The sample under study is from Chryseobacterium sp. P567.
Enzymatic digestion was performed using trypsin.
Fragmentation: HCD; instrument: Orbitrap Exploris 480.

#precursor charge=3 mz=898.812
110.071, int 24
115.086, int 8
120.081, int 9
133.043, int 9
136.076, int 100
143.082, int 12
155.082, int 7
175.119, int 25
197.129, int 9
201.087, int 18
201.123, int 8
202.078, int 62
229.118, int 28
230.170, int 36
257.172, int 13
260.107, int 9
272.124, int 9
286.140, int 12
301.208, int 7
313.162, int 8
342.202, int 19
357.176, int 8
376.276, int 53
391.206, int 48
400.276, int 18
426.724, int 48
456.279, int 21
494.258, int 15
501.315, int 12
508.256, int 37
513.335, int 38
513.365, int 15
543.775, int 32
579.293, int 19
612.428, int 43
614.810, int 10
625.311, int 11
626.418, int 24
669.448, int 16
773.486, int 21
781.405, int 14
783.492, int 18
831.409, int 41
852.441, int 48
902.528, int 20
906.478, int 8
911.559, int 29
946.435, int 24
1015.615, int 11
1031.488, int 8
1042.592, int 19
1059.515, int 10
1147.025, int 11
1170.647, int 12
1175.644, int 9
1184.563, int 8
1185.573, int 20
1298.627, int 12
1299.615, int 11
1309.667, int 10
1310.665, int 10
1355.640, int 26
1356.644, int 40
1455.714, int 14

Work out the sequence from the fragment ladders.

The precursor ion (m/z 898.812, charge 3+) has a neutral mass of 2693.414 Da.

Take water plus a proton (19.018) as the start and read the y series from the C-terminus:
y1 376.276: +357.258 = K(+229.16)
y2 513.335: +137.059 = H
y3 626.418: +113.083 = L/I
y4 773.486: +147.068 = F
y5 902.528: +129.042 = E
y6 1015.615: +113.087 = L/I
y7 1175.644: +160.029 = C(+57.02)
MH+ minus the last y ion: 1518.78 = residues left unassigned

b series read N-terminus first; origin at a proton (1.007):
b1 301.208: +300.201 = A with the terminal +229.16
b2 400.276: +99.068 = V
b3 513.365: +113.089 = L/I
b4 612.428: +99.063 = V
b5 669.448: +57.020 = G
b6 783.492: +114.044 = N
b7 911.559: +128.067 = Q
b8 1042.592: +131.033 = M
b9 1170.647: +128.055 = Q

b 1170.647 plus y 1175.644 differs from the neutral mass plus two protons by 349.14 = a gap consistent with W + Y

Partial sequence: [+229.1629]-AVLVGNQMQ(349.14 Da)C[+57.0215]LEFLHK[+229.1629]. Read L as L or I.

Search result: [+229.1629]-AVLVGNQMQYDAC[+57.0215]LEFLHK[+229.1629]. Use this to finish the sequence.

Gap 349.14 -> YDA (349.127)
The whole peptide comes to 2693.408 Da, against 2693.414 measured.

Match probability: 0.99
Peak annotations:
ion	m/z
immonium H	110.071
immonium F	120.081
immonium C(cam)	133.043
immonium Y	136.076
intact tag	230.170
y2 2+	257.172
b1	301.208
y1	376.276
b2	400.276
y2	513.335
b3	513.365
b4	612.428
y3	626.418
b5	669.448
y4	773.486
b6	783.492
y5	902.528
b7	911.559
y6	1015.615
b8	1042.592
b9	1170.647
y7	1175.644